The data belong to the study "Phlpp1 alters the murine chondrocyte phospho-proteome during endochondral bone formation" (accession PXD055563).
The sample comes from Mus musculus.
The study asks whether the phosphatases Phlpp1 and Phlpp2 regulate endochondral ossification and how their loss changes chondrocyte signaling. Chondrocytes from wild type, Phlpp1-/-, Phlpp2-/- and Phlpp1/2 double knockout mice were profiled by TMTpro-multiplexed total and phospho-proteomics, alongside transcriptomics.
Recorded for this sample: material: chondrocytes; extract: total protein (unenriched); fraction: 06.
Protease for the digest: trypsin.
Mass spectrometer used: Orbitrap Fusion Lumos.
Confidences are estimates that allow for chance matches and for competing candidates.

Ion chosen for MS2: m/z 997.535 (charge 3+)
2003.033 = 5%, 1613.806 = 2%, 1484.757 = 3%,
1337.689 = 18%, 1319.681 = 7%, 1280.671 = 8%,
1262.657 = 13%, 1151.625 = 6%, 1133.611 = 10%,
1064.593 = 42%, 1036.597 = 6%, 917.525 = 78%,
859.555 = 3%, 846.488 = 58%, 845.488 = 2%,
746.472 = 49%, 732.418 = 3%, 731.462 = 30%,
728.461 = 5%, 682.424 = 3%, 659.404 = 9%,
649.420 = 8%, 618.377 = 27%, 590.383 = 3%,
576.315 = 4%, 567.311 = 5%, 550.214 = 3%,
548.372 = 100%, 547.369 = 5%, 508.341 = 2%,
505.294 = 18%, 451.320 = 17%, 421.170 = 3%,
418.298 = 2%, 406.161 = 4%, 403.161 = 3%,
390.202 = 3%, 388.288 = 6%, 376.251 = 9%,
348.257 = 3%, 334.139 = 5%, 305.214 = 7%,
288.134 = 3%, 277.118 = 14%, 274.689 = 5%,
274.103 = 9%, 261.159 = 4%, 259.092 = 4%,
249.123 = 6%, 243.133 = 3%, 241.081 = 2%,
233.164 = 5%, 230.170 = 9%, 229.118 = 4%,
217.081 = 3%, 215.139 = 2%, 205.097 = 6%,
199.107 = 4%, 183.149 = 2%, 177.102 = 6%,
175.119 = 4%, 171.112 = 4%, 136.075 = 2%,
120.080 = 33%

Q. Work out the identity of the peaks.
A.
y2	548.372
b6	917.525
b5	846.488
y4	746.472
b7	1064.593
F immonium	120.080
b4	731.462
b3	618.377
b2	505.294
b10	1337.689
y1	451.320
int FE	277.118
b9-H2O	1262.657
b8-H2O	1133.611
b1	376.251
int SEG	274.103
y3	649.420
b9	1280.671
b10-H2O	1319.681
whole tag	305.214
int FE-CO	249.123
b8	1151.625
a7	1036.597
int GF-CO	177.102
int GF	205.097
int LF-CO	233.164
y4-H2O	728.461
y2 2+	274.689
int DAF	334.139
int FEE	406.161
int PT-CO	171.112
int LD	229.118
int LF	261.159
int PT	199.107
int EE	259.092
int EL	243.133
int SE	217.081
int FEL	390.202
a3	590.383
y5	859.555
a1	348.257
b11	1484.757
int DAFS	421.170
b12	1613.806
int EL-CO	215.139
int EE-H2O	241.081

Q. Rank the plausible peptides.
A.
- [TMTpro]-AELLDAFSEGFELFEELPTPK[TMTpro] - 99%

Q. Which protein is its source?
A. EEF1A lysine methyltransferase 2 (Eef1akmt2, Q9D853), residues 197 to 217.